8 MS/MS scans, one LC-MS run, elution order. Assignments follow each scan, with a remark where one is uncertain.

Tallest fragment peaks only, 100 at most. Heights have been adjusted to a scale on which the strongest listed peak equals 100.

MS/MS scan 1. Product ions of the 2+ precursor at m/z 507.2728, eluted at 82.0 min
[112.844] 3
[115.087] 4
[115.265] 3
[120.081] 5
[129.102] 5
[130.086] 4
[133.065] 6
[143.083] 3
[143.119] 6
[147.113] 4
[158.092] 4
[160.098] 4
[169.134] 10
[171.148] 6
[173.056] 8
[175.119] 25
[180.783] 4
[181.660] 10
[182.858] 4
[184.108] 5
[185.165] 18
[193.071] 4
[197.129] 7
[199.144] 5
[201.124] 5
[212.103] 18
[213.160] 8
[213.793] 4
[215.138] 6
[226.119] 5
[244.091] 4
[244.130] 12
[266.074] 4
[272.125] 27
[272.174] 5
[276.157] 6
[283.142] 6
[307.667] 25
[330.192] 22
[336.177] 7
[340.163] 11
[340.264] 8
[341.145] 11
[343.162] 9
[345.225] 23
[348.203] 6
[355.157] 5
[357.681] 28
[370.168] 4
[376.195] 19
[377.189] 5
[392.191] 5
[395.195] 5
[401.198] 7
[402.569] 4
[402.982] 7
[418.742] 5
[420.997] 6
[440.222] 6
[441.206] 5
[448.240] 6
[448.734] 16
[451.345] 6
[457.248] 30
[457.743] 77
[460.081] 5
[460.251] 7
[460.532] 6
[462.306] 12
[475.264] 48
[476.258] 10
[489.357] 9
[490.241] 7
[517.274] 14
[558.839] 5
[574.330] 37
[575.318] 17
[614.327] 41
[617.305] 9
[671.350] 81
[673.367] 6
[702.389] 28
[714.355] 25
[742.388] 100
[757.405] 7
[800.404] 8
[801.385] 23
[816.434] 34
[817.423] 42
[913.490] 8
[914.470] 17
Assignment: VPN[+0.9840]QVVSNR (0.99)
Mods: deamidation on N3; Intensity explained: 30%; Protein's organism: Mycobacterium tuberculosis; Residues the ladder does not order: S7-N8
Peaks accounted for: 457.743 y8^2, 475.264 y4, 817.423 y7, 574.330 y5, 457.248 y4-H2O, 702.389 y6, 175.119 y1, 376.195 y3, 914.470 y8, 448.734 y8-H2O^2, 341.145 internal-PN[+0.9840]Q, 169.134 a2, 343.162 internal-N[+0.9840]QV, 197.129 b2, 158.092 y1-NH3

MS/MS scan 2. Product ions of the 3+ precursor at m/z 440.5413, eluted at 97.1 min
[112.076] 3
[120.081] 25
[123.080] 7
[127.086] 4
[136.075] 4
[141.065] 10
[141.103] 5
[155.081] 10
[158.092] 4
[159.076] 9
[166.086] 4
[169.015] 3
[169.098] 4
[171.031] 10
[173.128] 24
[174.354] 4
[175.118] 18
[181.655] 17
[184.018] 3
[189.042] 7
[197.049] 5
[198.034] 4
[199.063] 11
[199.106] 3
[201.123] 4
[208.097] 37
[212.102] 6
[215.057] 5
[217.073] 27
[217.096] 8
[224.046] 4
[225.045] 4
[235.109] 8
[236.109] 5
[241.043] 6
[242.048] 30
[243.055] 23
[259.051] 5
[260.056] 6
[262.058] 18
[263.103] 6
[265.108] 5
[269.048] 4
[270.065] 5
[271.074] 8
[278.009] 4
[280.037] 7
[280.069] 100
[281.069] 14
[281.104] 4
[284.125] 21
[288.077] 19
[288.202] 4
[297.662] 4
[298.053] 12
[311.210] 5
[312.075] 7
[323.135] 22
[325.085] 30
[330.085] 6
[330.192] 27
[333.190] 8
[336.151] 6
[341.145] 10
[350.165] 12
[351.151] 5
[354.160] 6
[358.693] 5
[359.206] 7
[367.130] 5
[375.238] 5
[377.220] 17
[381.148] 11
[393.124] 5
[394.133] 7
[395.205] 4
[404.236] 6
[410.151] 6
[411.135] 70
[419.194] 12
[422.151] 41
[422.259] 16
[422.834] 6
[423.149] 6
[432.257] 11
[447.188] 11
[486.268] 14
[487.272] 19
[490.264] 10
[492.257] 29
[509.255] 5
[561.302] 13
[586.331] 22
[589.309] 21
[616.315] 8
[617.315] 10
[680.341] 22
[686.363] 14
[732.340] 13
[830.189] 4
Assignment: GEPADYPPPGYR via the M+1 peak (0.90)
Mods: none; Intensity explained: 10%; Protein's organism: Mycobacterium tuberculosis; Residues the ladder does not order: G1-P3, A4-Y6, G10-Y11
Peaks accounted for: 492.257 y4, 589.309 y5, 284.125 b3, 175.118 y1, 686.363 y6, 159.076 a2, 395.205 y3, 158.092 y1-NH3, 136.075 imm(Y)

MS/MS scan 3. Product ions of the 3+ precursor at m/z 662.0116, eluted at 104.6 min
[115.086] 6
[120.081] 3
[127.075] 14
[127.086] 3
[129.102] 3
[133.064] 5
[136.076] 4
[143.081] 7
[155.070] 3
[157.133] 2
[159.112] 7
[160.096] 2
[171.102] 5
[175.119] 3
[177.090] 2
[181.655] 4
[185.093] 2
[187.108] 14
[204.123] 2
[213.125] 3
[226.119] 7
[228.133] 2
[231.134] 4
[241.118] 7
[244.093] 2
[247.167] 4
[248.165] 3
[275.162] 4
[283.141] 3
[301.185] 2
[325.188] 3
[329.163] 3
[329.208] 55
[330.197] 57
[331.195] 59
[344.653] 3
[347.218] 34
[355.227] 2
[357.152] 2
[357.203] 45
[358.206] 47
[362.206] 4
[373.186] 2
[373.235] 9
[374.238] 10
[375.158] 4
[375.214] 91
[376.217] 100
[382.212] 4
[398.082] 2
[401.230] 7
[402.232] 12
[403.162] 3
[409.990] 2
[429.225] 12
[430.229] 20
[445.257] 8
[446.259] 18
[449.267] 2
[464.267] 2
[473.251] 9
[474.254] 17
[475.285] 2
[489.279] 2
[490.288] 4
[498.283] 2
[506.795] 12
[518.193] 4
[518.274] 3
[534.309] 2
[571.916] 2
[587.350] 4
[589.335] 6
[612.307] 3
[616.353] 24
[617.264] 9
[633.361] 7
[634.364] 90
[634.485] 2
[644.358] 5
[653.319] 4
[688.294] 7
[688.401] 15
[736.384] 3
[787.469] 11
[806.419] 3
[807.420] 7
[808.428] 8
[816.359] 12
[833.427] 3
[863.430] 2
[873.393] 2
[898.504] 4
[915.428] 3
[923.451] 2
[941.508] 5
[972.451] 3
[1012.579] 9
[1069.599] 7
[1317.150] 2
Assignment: DPSAM[+15.9949]VAQVGPQVVNINTK (0.90)
Mods: oxidation on M5; Intensity explained: 12%; Protein's organism: Mycobacterium tuberculosis; Residues the ladder does not order: D1-M5, P11-Q12, T18-K19
Peaks accounted for: 688.401 y6, 816.359 b8, 506.795 y9^2, 787.469 y7, 617.264 b6, 1012.579 y9, 688.294 b7, 1069.599 y10, 589.335 y5, 362.206 y3, 518.193 b5, 231.134 y2-NH3, 898.504 y8-NH3, 129.102 y1-H2O, 972.451 b10, 915.428 b9, 248.165 y2, 475.285 y4, 449.267 y8-H2O^2, 185.093 a2, 498.283 y9-NH3^2

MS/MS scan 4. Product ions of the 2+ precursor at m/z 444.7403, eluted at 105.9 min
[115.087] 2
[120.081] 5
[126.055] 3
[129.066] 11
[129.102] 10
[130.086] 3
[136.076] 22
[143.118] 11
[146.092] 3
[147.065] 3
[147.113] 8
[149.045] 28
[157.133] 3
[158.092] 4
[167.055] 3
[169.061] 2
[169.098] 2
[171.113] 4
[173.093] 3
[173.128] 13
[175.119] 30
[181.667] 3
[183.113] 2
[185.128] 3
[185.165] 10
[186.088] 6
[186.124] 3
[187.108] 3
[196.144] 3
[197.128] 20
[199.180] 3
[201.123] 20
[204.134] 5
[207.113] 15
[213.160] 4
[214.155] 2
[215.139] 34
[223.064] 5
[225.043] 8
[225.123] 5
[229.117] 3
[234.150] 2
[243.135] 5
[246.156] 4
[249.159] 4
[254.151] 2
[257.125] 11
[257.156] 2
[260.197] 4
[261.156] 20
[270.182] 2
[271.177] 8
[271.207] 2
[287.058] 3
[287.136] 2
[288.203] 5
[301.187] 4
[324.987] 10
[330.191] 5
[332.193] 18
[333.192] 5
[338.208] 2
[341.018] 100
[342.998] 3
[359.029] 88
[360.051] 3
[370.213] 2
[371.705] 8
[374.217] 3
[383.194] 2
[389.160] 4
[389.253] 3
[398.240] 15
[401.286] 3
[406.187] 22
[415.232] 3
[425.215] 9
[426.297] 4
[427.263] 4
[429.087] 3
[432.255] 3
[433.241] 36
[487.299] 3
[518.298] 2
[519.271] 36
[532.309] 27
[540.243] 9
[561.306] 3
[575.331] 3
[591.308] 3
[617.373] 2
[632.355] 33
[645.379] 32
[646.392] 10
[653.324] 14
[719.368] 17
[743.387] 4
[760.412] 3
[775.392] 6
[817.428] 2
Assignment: AGQLIC[+57.0215]AR (0.99)
Mods: carbamidomethylation on C6; Intensity explained: 17%; Protein's organism: Mycobacterium tuberculosis; Residues the ladder does not order: none
Peaks accounted for: 519.271 y4, 632.355 y5, 175.119 y1, 406.187 y3, 257.125 b3, 129.066 b2, 246.156 y2, 158.092 y1-NH3, 743.387 y6-NH3, 389.160 y3-NH3, 760.412 y6, 817.428 y7

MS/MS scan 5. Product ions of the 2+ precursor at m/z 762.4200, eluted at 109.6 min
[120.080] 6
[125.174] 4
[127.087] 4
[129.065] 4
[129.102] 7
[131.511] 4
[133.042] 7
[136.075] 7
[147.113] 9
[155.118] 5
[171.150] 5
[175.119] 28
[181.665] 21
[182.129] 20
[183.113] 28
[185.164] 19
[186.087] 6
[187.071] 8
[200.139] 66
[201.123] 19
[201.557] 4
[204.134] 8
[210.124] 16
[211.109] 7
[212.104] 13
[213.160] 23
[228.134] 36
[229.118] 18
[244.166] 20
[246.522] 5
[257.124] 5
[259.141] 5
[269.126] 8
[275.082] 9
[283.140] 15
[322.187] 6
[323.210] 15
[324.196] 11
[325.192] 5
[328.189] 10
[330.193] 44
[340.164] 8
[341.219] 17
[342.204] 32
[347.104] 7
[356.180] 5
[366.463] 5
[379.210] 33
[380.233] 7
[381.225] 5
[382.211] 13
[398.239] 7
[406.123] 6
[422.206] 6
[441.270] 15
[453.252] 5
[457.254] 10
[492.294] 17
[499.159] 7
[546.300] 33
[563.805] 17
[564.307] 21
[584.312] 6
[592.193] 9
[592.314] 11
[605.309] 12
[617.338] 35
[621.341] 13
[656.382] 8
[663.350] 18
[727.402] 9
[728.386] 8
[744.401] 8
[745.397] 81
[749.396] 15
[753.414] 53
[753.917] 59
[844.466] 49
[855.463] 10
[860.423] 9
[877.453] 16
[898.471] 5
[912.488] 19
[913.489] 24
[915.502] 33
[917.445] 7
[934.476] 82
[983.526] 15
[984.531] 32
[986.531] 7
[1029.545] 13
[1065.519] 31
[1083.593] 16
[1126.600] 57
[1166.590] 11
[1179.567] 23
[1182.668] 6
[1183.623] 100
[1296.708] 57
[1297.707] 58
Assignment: QVLGPNAVQAGSLNR (0.99)
Mods: none; Intensity explained: 58%; Protein's organism: Mycobacterium tuberculosis; Residues the ladder does not order: Q1-V2, G11-N14
Peaks accounted for: 1183.623 y12, 745.397 y7, 200.139 a2, 753.917 precursor-H2O^2 iso1, 1297.707 y13 iso1, 1296.708 y13, 1126.600 y11, 753.414 precursor-H2O^2, 844.466 y8, 228.134 b2, 617.338 y6, 915.502 y9, 546.300 y5, 183.113 internal-SL-H2O, 175.119 y1, 213.160 internal-VL, 564.307 y11^2 iso1, 201.123 internal-SL, 185.164 internal-VL-CO, 663.350 b7-NH3, 563.805 y11^2, 341.219 b3, 210.124 b2-H2O, 283.140 internal-PNA, 323.210 b3-H2O, 1029.545 y10, 212.104 internal-PN, 382.211 internal-LGPN, 592.314 y12^2, 1166.590 y12-NH3, 324.196 b3-NH3, 340.164 internal-GPNA, 269.126 internal-GPN, 211.109 b2-NH3, 380.233 b4-H2O, 398.239 b4, 186.087 internal-NA, 257.124 internal-QAG, 898.471 y9-NH3, 129.065 internal-AG

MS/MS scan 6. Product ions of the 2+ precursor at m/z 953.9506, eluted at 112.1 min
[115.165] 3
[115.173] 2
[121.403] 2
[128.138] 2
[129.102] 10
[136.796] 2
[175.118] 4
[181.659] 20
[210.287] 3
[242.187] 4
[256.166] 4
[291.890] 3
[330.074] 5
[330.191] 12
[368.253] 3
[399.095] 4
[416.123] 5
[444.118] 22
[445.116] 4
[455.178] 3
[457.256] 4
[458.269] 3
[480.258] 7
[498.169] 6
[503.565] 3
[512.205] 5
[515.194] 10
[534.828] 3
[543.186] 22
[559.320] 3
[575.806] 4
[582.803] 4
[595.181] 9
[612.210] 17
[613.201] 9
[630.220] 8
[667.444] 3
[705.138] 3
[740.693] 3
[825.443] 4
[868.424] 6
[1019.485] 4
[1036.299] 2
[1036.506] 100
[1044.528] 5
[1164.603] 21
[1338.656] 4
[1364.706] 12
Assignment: C[+39.9949]DANVSLKPAGTTEFGTR (0.70) / other (0.30)
Peaks accounted for: 1036.506 y10, 543.186 b5, 444.118 b4, 1164.603 y11, 612.210 b6-H2O, 1364.706 y13, 515.194 a5, 613.201 b6-NH3, 630.220 b6, 480.258 y4, 868.424 y8, 416.123 a4, 330.074 b3, 1019.485 y10-NH3, 582.803 y11^2, 175.118 y1, 242.187 internal-LK

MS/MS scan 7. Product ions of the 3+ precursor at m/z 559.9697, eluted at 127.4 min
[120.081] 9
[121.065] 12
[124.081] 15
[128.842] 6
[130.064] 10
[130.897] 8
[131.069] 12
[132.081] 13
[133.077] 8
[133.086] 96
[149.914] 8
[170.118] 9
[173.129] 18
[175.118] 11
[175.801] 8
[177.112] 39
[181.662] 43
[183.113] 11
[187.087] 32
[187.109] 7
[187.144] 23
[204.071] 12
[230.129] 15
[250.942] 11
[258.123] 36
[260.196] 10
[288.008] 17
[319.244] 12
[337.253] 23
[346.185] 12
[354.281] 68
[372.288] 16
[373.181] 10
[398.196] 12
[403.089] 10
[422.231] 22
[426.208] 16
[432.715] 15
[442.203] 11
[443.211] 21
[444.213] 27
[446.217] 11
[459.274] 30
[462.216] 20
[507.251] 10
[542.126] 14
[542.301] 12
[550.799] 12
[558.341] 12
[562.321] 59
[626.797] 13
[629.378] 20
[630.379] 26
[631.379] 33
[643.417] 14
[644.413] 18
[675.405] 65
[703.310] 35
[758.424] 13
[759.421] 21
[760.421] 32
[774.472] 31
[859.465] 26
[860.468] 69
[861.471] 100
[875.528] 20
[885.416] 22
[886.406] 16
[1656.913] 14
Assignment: LGAAM[+15.9949]GADVTVLSQSLK via the M+1 peak (0.90)
Mods: oxidation on M5; Intensity explained: 16%; Protein's organism: Mycobacterium tuberculosis; Residues the ladder does not order: L1-D8, S13-S15, L16-K17
Peaks accounted for: 675.405 y6, 562.321 y5, 703.310 b8, 774.472 y7, 885.416 b10-H2O, 875.528 y8, 260.196 y2

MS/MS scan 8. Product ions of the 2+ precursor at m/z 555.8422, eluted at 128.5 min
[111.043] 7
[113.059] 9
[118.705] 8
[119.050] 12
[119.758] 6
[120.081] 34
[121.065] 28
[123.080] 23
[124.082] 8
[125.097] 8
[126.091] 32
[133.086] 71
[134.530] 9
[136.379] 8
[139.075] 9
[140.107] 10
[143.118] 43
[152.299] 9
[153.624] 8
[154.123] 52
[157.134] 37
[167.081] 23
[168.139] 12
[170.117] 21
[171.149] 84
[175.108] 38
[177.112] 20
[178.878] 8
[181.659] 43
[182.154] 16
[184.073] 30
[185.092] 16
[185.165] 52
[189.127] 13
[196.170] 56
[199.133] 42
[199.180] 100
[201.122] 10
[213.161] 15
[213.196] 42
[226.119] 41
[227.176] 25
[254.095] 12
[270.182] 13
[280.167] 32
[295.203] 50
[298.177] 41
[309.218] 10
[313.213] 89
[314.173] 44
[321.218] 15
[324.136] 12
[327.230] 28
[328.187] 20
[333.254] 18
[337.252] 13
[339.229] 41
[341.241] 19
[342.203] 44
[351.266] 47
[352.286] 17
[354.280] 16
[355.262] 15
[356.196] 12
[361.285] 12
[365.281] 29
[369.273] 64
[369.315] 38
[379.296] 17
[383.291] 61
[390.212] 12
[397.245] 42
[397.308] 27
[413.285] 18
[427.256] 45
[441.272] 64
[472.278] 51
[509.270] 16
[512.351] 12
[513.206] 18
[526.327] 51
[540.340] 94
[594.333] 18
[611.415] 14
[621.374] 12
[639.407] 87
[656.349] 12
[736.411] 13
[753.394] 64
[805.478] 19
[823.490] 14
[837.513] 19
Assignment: LIDVVVPSLVG (0.99)
Mods: none; Intensity explained: 21%; Protein's organism: Mycobacterium tuberculosis; Residues the ladder does not order: P7-S8, V10-G11
Peaks accounted for: 199.180 a2, 540.340 b5, 639.407 b6, 441.272 b4, 472.278 y5, 342.203 b3, 175.108 y2, 227.176 b2, 805.478 b8-H2O, 611.415 a6, 823.490 b8, 270.182 y3-H2O

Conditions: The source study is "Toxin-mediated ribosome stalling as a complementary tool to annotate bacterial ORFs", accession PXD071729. The material is from Mycobacterium tuberculosis H37Rv. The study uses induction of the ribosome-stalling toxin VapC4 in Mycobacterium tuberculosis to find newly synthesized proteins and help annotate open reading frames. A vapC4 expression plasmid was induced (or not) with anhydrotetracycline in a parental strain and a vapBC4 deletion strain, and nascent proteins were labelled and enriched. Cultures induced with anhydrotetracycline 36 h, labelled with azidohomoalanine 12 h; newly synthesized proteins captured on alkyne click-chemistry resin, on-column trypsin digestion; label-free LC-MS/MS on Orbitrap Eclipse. Enzyme used for proteolysis: trypsin. Which instrument? Orbitrap Eclipse.